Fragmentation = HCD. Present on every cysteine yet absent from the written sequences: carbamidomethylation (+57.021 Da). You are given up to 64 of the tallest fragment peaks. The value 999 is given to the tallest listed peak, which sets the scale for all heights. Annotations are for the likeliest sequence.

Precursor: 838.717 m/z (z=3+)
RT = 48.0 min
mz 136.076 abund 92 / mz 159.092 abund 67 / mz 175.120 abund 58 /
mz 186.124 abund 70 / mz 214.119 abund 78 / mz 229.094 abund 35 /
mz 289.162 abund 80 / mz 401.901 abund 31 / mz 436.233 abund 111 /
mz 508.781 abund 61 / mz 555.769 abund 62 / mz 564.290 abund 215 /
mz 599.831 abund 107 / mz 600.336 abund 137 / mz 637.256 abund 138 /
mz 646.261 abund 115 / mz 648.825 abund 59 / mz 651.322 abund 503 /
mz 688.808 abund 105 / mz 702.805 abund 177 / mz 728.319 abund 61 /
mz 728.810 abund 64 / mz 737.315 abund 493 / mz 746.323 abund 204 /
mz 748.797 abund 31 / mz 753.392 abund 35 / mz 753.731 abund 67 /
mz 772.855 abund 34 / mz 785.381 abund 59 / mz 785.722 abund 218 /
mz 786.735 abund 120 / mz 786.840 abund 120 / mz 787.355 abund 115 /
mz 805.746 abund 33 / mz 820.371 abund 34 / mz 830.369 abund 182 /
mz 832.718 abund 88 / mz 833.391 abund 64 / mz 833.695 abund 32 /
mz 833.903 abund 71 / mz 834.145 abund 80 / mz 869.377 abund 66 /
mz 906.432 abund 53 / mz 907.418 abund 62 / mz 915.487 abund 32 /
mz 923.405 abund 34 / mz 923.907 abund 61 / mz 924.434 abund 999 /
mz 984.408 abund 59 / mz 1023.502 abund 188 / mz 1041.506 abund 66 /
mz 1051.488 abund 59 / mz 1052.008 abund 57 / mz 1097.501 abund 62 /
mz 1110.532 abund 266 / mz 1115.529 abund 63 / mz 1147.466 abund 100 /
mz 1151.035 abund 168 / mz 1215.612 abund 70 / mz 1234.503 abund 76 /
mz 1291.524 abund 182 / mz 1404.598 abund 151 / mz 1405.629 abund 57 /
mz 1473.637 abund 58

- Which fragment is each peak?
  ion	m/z
y1	175.120
y2	289.162
y3	436.233
y4	564.290
y5	651.322
y7	924.434
y8	1023.502
y9	1110.532
y9^2+	555.769
b2	229.094
b8	869.377
b9	984.408
b10	1147.466
b11	1234.503
b12	1291.524
b12^2+	646.261
b13	1404.598
b13^2+	702.805
b14^2+	746.323
y6-NH3	820.371
y7-H2O	906.432
y7-NH3	907.418
b12-H2O^2+	637.256
b14-H2O	1473.637
b14-H2O^2+	737.315
b16-H2O^2+	830.369
b17-H2O^2+	923.405
b17-NH3^2+	923.907
precursor-H2O^3+	832.718
immonium Y	136.076
immonium W	159.092

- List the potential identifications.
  {"NNSSSHLEDYSGLSVSWSQFNR": "secure"}

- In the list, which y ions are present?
  y1, y2, y3, y4, y5, y7, y8 and y9.